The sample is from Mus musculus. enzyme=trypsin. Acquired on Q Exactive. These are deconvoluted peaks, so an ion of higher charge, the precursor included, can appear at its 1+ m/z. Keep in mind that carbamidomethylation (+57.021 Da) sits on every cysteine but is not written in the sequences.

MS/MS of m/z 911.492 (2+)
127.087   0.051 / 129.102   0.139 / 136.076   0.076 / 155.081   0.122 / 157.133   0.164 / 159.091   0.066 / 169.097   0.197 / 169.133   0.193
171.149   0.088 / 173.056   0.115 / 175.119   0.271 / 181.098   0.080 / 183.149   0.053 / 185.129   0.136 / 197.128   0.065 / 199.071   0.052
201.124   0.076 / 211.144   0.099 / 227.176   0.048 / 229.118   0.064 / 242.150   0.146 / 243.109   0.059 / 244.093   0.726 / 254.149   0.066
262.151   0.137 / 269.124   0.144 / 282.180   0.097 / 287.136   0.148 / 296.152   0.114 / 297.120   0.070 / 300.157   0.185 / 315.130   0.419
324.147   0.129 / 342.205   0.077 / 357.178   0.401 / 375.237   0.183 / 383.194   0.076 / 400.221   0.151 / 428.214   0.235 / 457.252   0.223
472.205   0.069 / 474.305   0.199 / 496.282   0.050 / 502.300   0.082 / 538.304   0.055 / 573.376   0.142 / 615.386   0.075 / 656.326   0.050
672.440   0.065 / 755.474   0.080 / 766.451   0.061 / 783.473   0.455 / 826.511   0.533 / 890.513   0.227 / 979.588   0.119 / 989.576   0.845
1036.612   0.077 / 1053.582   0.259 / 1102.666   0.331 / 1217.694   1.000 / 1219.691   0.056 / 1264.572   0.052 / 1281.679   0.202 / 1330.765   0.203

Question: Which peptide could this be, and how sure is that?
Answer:
1. LADGAIDLYAM[Oxidation]VVVLSR - 0.99

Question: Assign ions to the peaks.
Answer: 175.119 = y(1)+, 262.151 = y(2)+, 375.237 = y(3)+, 474.305 = y(4)+, 573.376 = y(5)+, 672.440 = y(6)+, 890.513 = y(8)+, 1053.582 = y(9)+, 1281.679 = y(11)+, 185.129 = b(2)+, 300.157 = b(3)+, 357.178 = b(4)+, 428.214 = b(5)+, 656.326 = b(7)+, 755.474 = y(7)-CH4SO+, 826.511 = y(8)-CH4SO+, 989.576 = y(9)-CH4SO+, 1102.666 = y(10)-CH4SO+, 1217.694 = y(11)-CH4SO+, 157.133 = a(2)+, 400.221 = a(5)+, 242.150 = int GAI, 244.093 = int ADG, 315.130 = int ADGA, 342.205 = int IDL, 136.076 = immonium Y

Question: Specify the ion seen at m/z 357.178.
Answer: The peak at m/z 357.178 is the ion b(4)+, which here means the first 4 residues (LADG), charge 1+.

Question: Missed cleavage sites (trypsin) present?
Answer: Zero.